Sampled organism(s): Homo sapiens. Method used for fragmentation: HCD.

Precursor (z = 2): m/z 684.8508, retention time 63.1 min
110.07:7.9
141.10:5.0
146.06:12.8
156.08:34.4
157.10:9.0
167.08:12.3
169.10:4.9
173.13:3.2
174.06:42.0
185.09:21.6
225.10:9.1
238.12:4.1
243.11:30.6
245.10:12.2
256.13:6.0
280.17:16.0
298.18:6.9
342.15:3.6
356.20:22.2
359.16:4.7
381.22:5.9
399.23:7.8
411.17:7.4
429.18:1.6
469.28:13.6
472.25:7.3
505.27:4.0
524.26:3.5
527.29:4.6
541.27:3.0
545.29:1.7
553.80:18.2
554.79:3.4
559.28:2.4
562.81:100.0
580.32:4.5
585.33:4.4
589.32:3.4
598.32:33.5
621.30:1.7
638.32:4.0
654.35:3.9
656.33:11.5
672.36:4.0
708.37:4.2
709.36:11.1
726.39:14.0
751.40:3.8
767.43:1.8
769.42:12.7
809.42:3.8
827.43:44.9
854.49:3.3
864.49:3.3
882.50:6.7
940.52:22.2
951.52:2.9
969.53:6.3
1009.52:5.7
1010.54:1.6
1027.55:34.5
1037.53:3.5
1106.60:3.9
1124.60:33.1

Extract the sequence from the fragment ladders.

The neutral mass of the precursor (m/z 684.8508, 2+) is 1367.687 Da.

y series, C-terminal residue first, counted from water plus a proton (19.018):
y1 156.08: +137.06 = H
y2 243.11: +87.03 = S
y3 356.20: +113.09 = L/I
y4 469.28: +113.08 = L/I
y5 598.32: +129.04 = E
y6 726.39: +128.07 = Q
y7 827.43: +101.04 = T
y8 940.52: +113.09 = L/I
y9 1027.55: +87.03 = S
y10 1124.60: +97.05 = P
Last y ion to MH+: 244.09 = a mass that would fit M(+15.99) + P

Series: b; read from: N-terminus; start: a proton (1.007):
b1 174.06: +173.05 = M with the terminal +42.01
b2 245.10: +71.04 = A
b3 342.15: +97.05 = P
b4 429.18: +87.03 = S

The sequence assigned to this spectrum is (+42.01)-MAPSLTQEILSH, and its computed mass is 1367.676 Da. The masses do not tell L from I, so that choice is not read from the ladders.

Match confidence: firm
Assignments: imm. H = 110.07, int. AP-CO = 141.10, a1 = 146.06, y1 = 156.08, int. PS-CO = 157.10, int. PS-H2O = 167.08, int. AP = 169.10, b1 = 174.06, int. PS = 185.09, y2-H2O = 225.10, int. APS-H2O = 238.12, y2 = 243.11, b2 = 245.10, int. APS = 256.13, int. PSL-H2O = 280.17, int. PSL = 298.18, b3 = 342.15, y3 = 356.20, int. TQE = 359.16, int. PSLT = 399.23, b4-H2O = 411.17, b4 = 429.18, y4 = 469.28, int. LTQE = 472.25, y9-H2O++ = 505.27, b5-H2O = 524.26, int. PSLTQ = 527.29, y10-H2O++ = 553.80, y10++ = 562.81, y5-H2O = 580.32, y11-H2O++ = 589.32, y5 = 598.32, int. PSLTQE = 656.33, y6-H2O = 708.37, y6-NH3 = 709.36, y6 = 726.39, y7-H2O = 809.42, y7 = 827.43, y8 = 940.52, y9 = 1027.55, y10-H2O = 1106.60, y10 = 1124.60